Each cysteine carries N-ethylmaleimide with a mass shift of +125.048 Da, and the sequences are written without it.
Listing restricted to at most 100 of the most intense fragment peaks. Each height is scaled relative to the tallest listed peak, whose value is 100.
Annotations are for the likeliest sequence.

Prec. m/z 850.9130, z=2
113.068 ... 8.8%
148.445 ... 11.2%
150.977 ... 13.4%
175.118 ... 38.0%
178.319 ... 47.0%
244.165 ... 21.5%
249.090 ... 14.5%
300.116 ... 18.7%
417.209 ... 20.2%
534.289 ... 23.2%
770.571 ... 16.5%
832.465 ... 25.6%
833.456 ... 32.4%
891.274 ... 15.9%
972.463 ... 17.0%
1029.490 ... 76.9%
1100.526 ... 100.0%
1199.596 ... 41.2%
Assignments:
ion	m/z
y10	1100.526
y9	1029.490
y11	1199.596
y1	175.118
y8	972.463
b2	249.090
Best match: M(ox)TGPVVAGPQGMQQQR
Confidence: probable, 90%
Other possibilities: none
Elemental formula: C69H117N23O23S2
Calculated monoisotopic mass: 1699.8134 Da
Error: -1.2 ppm
Matched intensity: 53%
Source protein: BY PROTMAP: gi|647399240|emb|CDR43805.1| RHTO0S08e06018g1_1 [Rhodosporidium toruloides] (FGENESH: predicted gene_5.502, A0A0K3CIN7)
Location: 526-541
Residues the ladder does not order: M1-T2, G3-V5, P9-Q15

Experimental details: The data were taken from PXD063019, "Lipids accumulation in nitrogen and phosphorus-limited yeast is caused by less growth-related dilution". The study's record names Yarrowia lipolytica and Rhodotorula toruloides. Sample conditions: strain: IFO0880; material: cells; method: label-free data-dependent acquisition, Orbitrap Fusion Lumos. Proteins were proteolysed with trypsin. MS2 fragmentation method: HCD.